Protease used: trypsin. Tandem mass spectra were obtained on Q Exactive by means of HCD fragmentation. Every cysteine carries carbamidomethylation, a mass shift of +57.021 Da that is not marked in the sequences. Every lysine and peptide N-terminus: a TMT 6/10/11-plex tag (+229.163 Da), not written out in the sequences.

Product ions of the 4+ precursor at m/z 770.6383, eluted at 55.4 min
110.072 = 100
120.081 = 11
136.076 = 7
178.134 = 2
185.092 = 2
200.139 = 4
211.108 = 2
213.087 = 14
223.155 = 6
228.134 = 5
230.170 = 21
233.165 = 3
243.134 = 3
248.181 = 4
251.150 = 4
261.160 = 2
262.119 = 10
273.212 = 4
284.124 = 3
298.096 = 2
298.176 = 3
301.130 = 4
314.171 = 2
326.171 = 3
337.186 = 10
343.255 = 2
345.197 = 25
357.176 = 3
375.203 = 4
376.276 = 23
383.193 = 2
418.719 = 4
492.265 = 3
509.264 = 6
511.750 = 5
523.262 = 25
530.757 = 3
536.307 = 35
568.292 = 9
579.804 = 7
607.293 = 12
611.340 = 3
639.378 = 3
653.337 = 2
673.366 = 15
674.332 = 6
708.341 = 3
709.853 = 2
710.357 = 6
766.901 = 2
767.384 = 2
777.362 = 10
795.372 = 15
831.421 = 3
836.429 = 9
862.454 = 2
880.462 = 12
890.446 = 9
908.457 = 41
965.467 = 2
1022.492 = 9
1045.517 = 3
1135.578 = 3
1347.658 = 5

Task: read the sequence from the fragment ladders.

The precursor appears at m/z 770.6383 with charge 4+; its neutral mass is 3078.524 Da.

y series | from C-terminus | start H2O + H+ (19.018):
y1 376.276: +357.258 = K(+229.16)
y2 536.307: +160.031 = C(+57.02)
y3 673.366: +137.059 = H
y4 836.429: +163.063 = Y
y5 965.467: +129.038 = E
y6 1022.492: +57.025 = G
y7 1135.578: +113.086 = L/I
y9 1347.658: +212.080 = possibly D + P
Intact peptide (MH+) less the final y ion: 1731.87 = a gap that this step does not resolve

Here is the b series, read from the N-terminus and starting from a proton (1.007):
b1 345.197: +344.190 = a gap consistent with D, after taking off the terminal +229.16
b2 492.265: +147.068 = F
b3 607.293: +115.028 = D
b4 708.341: +101.048 = T
b5 795.372: +87.031 = S
b6 908.457: +113.085 = L/I
b7 1045.517: +137.060 = H

From b 1045.517, y 1347.658 and the neutral mass: 687.36 = a gap that this step does not resolve

Reading, N- to C-terminus: <gap 344.190>FDTSLH<gap 687.36><gap 212.080>LGEYHCK (unresolved stretches are given as masses). Each L may be isoleucine.

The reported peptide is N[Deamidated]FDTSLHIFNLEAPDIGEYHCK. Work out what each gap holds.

344.190 = [TMT6plex]-N[Deamidated] (calculated 344.190)
687.36 = IFNLEA (calculated 687.359)
212.080 = PD (calculated 212.080)
The peptide's calculated mass is 3078.516 Da.

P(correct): 99%
Annotation:
- 110.07: Imm-H
- 120.08: Imm-F
- 136.08: Imm-Y
- 185.09: int. PD-CO
- 200.14: int. NL-CO
- 213.09: int. PD
- 223.16: int. LH-CO
- 228.13: int. NL
- 230.17: whole tag
- 233.17: int. IF-CO
- 243.13: int. LE
- 251.15: int. LH
- 261.16: int. IF
- 262.12: int. FN
- 284.12: int. APD
- 298.10: int. HC
- 301.13: int. YH
- 314.17: int. LEA
- 326.17: int. PDI
- 337.19: y3++
- 345.20: b1
- 357.18: int. NLE
- 375.20: int. IFN
- 376.28: y1
- 383.19: int. PDIG
- 418.72: y4++
- 492.27: b2
- 511.75: y6++
- 523.26: b7++
- 536.31: y2
- 568.29: y7++
- 579.80: b8++
- 607.29: b3
- 653.34: b9++
- 673.37: y3
- 674.33: y9++
- 708.34: b4
- 709.85: y10++
- 710.36: b10++
- 766.90: b11++
- 777.36: b5-H2O
- 795.37: b5
- 831.42: b12++
- 836.43: y4
- 880.46: a6
- 890.45: b6-H2O
- 908.46: b6
- 965.47: y5
- 1022.49: y6
- 1045.52: b7
- 1135.58: y7
- 1347.66: y9